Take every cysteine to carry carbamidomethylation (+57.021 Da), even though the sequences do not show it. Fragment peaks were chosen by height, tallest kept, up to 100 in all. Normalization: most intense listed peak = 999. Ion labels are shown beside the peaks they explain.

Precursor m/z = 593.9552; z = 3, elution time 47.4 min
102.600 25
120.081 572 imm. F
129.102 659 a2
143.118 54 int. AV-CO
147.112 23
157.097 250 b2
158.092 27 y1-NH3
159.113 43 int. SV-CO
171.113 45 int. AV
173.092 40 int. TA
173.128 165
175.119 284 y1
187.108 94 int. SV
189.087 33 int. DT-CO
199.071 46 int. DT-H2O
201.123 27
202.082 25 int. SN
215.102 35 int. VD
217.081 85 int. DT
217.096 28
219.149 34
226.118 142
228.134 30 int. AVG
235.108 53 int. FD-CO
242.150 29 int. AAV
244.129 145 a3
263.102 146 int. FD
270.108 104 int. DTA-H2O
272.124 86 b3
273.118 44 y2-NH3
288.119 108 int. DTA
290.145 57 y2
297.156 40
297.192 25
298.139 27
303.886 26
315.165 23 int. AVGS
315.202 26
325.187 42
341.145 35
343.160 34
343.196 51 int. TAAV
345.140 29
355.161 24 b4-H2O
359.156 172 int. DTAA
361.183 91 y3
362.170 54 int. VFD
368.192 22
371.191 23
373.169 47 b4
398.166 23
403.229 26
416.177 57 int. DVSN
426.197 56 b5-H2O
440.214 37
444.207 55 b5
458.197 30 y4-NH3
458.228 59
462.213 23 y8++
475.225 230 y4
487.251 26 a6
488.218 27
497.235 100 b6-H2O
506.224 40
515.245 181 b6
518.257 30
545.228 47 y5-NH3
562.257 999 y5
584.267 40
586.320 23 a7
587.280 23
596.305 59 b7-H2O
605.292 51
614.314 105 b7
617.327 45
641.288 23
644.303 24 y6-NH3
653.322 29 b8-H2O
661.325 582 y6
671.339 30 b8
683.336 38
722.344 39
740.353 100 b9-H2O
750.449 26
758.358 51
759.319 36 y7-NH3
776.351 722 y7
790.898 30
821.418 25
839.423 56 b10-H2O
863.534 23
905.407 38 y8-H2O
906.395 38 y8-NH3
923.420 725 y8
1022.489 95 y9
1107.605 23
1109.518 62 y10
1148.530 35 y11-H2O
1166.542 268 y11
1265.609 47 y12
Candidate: GVDTAAVGSVFDVSNADR [confident, 99%]
Modifications: none | Chemical formula: C74H118N22O29 | Precursor error: +0.1 ppm | Intensity explained: 85% | From protein: Creatine kinase M-type (CKM, P06732) | Residues: 324-341 | Organism: Homo sapiens | Observed mass: 1778.844 Da | Cleavage: one end was not made by the enzyme | Order not shown by the fragments: G1-V2

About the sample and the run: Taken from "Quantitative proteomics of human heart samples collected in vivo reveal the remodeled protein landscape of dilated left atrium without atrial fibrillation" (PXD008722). The specimen is from Homo sapiens. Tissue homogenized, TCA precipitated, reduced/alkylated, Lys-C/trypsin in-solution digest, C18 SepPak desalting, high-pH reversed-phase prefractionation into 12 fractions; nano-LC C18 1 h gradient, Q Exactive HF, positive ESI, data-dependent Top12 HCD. Conditions of this sample: material: right atrium biopsy; clinical group: mitral valve regurgitation; fraction: 10. Digestion enzyme: trypsin. Fragmentation was carried out by HCD.